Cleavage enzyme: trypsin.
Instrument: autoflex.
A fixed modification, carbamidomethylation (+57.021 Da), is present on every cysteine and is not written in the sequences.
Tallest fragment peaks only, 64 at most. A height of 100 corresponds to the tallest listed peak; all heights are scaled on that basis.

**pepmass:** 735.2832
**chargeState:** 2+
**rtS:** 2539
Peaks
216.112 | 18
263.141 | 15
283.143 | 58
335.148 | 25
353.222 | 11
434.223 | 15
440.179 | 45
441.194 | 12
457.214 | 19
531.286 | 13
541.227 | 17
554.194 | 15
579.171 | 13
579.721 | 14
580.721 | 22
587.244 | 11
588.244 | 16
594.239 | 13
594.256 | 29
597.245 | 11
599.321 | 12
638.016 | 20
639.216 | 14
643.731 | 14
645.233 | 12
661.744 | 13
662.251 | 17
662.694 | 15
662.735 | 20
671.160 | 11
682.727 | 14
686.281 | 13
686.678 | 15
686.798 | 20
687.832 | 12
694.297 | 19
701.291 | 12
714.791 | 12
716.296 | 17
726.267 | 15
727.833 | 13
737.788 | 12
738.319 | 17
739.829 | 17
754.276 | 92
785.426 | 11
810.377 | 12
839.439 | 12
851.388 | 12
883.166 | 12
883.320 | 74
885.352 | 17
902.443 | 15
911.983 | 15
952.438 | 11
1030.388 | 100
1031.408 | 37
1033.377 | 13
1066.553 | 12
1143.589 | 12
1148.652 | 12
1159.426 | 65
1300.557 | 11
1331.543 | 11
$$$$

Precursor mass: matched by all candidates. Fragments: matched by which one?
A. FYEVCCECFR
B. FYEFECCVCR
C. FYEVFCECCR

The answer is B. Count of matched b and y ions: 4 for A, 11 for B and 5 for C.

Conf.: 99%
Labelled peaks: 283.143 is a2+; 335.148 is y2+; 434.223 is y3+; 440.179 is b3+; 587.244 is b4+; 594.256 is y4+; 661.744 is y9++; 662.251 is y9++ iso1; 716.296 is b5+; 726.267 is parent-H2O++; 754.276 is y5+; 883.320 is y6+; 1030.388 is y7+; 1159.426 is y8+